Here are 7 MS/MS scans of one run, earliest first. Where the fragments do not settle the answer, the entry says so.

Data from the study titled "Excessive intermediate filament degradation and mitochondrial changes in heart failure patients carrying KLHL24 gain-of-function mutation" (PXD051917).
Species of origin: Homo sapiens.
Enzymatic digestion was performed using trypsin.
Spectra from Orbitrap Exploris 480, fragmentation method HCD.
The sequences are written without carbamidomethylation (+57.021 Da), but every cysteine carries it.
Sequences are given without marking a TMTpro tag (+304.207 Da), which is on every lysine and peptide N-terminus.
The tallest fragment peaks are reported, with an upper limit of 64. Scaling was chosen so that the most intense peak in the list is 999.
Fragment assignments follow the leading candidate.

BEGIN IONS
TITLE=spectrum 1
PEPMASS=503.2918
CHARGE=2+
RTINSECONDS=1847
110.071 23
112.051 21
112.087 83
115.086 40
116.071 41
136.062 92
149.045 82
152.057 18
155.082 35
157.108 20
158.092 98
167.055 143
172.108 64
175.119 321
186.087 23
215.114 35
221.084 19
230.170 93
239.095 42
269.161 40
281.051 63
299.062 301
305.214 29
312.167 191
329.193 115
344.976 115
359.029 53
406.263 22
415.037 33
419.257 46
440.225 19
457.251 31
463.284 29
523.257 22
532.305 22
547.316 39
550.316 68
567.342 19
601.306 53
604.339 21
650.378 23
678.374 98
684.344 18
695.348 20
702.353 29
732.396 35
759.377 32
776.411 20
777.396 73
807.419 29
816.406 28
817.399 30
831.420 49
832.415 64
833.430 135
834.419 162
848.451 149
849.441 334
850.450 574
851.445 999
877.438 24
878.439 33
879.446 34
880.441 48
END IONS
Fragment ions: 175.119 -> y1+; 419.257 -> b1+; 547.316 -> b3+; 732.396 -> b5+; 157.108 -> y1-H2O+; 158.092 -> y1-NH3+; 112.087 -> imm(R-NH3); 305.214 -> whole tag
Top hit: NAGNAVR, 0.30

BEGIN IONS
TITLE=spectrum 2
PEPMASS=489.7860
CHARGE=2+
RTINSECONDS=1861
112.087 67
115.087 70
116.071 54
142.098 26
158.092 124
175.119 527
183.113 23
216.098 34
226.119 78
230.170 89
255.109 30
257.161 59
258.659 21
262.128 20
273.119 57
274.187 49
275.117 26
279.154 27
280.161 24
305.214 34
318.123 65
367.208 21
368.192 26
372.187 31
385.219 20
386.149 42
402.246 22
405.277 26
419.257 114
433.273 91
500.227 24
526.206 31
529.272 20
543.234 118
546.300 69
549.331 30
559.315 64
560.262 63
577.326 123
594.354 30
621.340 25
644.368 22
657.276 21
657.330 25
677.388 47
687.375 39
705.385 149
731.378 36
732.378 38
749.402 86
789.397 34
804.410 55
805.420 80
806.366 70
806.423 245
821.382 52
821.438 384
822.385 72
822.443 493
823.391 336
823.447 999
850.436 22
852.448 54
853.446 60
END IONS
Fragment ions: 175.119 -> y1+; 274.187 -> y2+; 402.246 -> y4+; 546.300 -> y6+; 433.273 -> b2+; 577.326 -> b4+; 705.385 -> b6+; 158.092 -> y1-NH3+; 257.161 -> y2-NH3+; 385.219 -> y4-NH3+; 529.272 -> y6-NH3+; 559.315 -> b4-H2O+; 687.375 -> b6-H2O+; 405.277 -> a2+; 549.331 -> a4+; 677.388 -> a6+; 216.098 -> int(SGA); 273.119 -> int(GSGA); 112.087 -> imm(R-NH3); 305.214 -> whole tag
Top hit: AGSGAGVR, 0.45

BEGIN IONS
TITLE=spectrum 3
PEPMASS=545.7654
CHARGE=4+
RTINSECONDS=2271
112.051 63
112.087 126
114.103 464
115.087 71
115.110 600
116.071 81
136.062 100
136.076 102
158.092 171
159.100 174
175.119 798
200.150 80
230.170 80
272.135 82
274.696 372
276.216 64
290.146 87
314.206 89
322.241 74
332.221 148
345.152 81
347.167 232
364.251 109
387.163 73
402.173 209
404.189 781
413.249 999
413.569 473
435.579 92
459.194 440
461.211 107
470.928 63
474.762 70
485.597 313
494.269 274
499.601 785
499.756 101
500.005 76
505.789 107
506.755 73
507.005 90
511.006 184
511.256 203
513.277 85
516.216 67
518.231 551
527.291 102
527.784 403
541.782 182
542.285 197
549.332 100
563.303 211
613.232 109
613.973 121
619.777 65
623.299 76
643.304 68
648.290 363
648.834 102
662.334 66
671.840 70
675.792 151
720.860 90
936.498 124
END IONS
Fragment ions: nothing assigned
Top hit: no reliable match

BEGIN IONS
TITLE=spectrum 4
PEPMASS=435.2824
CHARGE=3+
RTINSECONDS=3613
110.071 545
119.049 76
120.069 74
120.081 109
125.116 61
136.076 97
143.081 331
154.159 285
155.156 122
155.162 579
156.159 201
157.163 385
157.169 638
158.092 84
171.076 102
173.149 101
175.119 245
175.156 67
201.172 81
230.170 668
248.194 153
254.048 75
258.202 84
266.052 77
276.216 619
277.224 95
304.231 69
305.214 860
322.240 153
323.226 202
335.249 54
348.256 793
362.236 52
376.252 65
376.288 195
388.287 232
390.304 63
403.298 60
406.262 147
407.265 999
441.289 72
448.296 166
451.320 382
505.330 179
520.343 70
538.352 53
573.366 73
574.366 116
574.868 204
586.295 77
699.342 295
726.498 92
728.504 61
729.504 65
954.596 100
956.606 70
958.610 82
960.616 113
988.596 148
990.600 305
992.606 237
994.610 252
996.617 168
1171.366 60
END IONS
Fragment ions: nothing assigned
Top hit: none found

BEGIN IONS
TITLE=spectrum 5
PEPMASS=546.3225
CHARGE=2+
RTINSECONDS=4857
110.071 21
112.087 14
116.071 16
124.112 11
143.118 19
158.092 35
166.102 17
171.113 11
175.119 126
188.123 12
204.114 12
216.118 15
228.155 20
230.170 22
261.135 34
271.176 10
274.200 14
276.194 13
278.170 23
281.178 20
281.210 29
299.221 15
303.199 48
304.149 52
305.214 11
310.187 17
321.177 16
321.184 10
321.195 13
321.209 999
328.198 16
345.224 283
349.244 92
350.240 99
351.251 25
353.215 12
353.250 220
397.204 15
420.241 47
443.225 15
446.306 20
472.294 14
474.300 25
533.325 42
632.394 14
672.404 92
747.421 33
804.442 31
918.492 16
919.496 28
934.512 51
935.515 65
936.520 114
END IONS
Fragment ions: 175.119 -> y1+; 672.404 -> y6+; 420.241 -> b1+; 533.325 -> b2+; 804.442 -> b5+; 158.092 -> y1-NH3+; 271.176 -> y2-NH3+; 112.087 -> imm(R-NH3); 305.214 -> whole tag
Top hit: DLEAALR, 0.30

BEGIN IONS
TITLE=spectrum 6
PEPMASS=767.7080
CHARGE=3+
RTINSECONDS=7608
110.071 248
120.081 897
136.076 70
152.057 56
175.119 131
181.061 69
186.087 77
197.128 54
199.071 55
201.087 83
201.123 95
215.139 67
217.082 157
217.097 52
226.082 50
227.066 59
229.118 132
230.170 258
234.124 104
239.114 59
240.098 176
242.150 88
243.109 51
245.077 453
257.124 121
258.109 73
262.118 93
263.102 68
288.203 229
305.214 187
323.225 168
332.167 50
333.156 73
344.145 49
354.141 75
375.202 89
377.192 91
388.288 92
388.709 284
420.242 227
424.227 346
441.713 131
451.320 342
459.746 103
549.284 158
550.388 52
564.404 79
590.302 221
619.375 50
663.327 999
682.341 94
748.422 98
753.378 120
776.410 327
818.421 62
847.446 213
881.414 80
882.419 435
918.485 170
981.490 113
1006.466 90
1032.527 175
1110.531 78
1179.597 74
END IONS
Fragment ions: nothing assigned
Top hit: no reliable match

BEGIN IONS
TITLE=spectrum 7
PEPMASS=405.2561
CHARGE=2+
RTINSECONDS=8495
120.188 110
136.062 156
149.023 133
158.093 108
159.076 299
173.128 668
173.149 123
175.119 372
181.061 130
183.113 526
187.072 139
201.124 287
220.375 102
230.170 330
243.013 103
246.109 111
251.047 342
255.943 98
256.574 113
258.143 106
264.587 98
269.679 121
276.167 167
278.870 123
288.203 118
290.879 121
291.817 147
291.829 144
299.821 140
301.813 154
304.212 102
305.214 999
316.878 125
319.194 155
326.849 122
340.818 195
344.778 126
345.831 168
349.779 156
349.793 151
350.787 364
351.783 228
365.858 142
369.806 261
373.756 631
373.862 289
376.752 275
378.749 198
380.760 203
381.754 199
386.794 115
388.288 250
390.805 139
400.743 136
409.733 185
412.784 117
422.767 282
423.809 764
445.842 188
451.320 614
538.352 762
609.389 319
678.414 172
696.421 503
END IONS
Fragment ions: nothing assigned
Top hit: none found